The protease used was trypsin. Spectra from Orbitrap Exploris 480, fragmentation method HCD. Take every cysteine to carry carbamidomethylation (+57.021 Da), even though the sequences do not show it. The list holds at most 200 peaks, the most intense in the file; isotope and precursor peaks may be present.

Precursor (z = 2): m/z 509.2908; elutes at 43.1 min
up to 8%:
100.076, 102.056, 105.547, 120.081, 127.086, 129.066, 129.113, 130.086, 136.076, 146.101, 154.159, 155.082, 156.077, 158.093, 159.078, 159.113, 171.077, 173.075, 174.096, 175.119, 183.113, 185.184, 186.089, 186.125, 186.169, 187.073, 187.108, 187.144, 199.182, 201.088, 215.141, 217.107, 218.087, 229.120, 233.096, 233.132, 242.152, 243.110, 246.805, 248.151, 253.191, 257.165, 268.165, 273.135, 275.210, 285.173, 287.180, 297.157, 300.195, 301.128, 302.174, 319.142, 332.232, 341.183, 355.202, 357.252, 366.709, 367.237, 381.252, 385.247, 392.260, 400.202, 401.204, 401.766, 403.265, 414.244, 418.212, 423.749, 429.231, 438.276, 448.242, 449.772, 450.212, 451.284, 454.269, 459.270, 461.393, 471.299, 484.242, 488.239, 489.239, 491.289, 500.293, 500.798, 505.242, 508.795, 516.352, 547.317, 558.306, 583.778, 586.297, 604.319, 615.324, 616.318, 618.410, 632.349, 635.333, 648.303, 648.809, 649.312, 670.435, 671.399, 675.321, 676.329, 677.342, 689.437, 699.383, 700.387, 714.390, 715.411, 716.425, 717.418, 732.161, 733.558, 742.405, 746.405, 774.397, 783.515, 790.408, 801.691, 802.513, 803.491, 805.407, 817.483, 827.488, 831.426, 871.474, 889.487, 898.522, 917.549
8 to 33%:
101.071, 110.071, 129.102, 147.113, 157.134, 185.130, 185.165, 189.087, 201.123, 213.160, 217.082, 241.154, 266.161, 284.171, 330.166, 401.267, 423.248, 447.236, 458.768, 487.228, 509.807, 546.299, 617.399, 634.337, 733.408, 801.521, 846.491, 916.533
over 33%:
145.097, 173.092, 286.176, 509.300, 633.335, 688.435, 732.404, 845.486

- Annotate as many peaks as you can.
  147.113 is y1, 284.171 is y2, 447.236 is y3, 546.299 is y4, 633.335 is y5, 732.404 is y6, 366.709 is y6^2, 845.486 is y7, 423.248 is y7^2, 916.533 is y8, 458.768 is y8^2, 173.092 is b2, 286.176 is b3, 385.247 is b4, 871.474 is b8, 129.102 is y1-H2O, 130.086 is y1-NH3, 266.161 is y2-H2O, 615.324 is y5-H2O, 714.390 is y6-H2O, 414.244 is y7-H2O^2, 898.522 is y8-H2O, 155.082 is b2-H2O, 268.165 is b3-H2O, 367.237 is b4-H2O, 454.269 is b5-H2O, 145.097 is a2, 357.252 is a4, 157.134 is internal AL-CO, 159.113 is internal VS-CO, 185.130 is internal AL, 185.165 is internal LV-CO, 187.108 is internal VS, 213.160 is internal LV, 273.135 is internal YH-CO, 301.128 is internal YH, 487.228 is internal SVYH, 110.071 is imm. H, 136.076 is imm. Y, 146.101 is a2 M+1, 174.096 is b2 M+1, 285.173 is y2 M+1, 287.180 is b3 M+1, 423.749 is y7^2 M+1, 448.242 is y3 M+1, 459.270 is y8^2 M+1, 634.337 is y5 M+1, 733.408 is y6 M+1, 846.491 is y7 M+1

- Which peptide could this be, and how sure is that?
  #1 TALVSVYHK (near certain, 99%)
Probable co-eluting peptide: TDLATLAGKK [z=2] - 217.082 is b2, 275.210 is y2, 330.166 is b3, 332.232 is y3, 401.204 is b4, 403.265 is y4, 516.352 is y5, 617.399 is y6, 688.435 is y7, 801.521 is y8